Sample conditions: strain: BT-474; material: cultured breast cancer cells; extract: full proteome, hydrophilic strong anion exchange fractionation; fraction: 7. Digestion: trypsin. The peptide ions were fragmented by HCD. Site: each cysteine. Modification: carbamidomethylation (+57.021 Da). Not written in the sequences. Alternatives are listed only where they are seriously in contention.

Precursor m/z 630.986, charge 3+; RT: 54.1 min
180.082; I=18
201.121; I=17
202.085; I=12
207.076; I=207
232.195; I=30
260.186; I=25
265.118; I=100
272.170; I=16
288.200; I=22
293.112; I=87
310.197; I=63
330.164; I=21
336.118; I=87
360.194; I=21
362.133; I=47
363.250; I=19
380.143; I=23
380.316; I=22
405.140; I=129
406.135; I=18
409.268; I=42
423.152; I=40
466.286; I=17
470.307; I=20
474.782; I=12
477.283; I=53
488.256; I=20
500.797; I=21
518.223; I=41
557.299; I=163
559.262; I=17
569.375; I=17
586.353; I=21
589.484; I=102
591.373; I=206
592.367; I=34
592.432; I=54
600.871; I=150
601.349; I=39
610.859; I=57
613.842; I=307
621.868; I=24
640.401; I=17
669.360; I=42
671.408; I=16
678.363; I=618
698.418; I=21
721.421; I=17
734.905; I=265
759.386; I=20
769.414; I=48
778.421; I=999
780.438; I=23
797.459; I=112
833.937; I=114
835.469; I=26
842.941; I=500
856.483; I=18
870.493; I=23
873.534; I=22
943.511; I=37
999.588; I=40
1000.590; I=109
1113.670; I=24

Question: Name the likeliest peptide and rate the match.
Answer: [Carbamyl]-YESLELCRPVLQQGR
Certainty: 99%

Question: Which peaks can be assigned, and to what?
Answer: 201.12 int. SL, 207.08 b1, 330.16 int. ESL, 336.12 b2, 405.14 b3-H2O, 423.15 b3, 477.28 y8++, 488.26 y4, 518.22 b4-H2O, 557.30 y9++, 559.26 int. ELCR, 613.84 y10++, 669.36 y11-H2O++, 678.36 y11++, 734.91 y12++, 769.41 y13-H2O++, 778.42 y13++, 780.44 y7-NH3, 797.46 y7, 833.94 y14-H2O++, 842.94 y14++

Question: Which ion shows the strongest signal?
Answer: It is y13++ at m/z 778.421: the last 13 residues (SLELCRPVLQQGR), charge 2+.

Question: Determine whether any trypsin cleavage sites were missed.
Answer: It has none.

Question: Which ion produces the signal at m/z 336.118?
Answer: Peak at m/z 336.118, assigned b2: the first 2 residues (YE), charge 1+.